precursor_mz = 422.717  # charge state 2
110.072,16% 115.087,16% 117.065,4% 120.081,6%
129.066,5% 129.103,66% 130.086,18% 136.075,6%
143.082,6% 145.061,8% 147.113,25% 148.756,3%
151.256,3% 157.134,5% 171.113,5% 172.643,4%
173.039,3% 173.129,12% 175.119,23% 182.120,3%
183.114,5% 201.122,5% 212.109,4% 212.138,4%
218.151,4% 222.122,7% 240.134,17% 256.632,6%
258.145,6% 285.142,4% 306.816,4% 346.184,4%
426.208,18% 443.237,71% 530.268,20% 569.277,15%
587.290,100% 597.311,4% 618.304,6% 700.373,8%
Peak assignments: 175.119 y1 +R, 346.184 y3 +GN, 443.237 y4 +P, 222.122 y4^2, 530.268 y5 +S, 587.290 y6 +G, 700.373 y7 +L, 145.061 b2 +GS, 258.145 b3 +L, 426.208 y4-NH3, 256.632 y5-H2O^2, 569.277 y6-H2O, 285.142 y6-H2O^2, 240.134 b3-H2O, 117.065 a2, 171.113 int LG, 173.129 int SL-CO, 183.114 int SL-H2O, 201.122 int SL
Candidates, best first:
1. GSLGSPGNR: 0.99
Mods: none | Elemental formula: C33H57N13O13 | Matched intensity: 61% | Bonds covered: 6 of 8 | Source protein: Harmonin (USH1C, Q9Y6N9) | Position in protein: 197-205 | Organism: Homo sapiens | Order not shown by the fragments: G1-S2, G7-N8

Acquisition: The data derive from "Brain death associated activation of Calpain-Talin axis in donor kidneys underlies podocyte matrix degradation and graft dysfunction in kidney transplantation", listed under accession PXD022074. The sample was prepared from Homo sapiens. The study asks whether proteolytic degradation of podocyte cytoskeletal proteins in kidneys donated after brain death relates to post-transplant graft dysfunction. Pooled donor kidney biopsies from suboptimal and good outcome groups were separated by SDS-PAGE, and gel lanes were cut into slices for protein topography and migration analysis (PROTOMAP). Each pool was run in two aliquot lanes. Sample conditions: run type: fraction series; material: kidney cortex biopsy, pooled; fraction: gel slice 11. The protein sample was treated with trypsin for digestion. Measured on Q Exactive HF.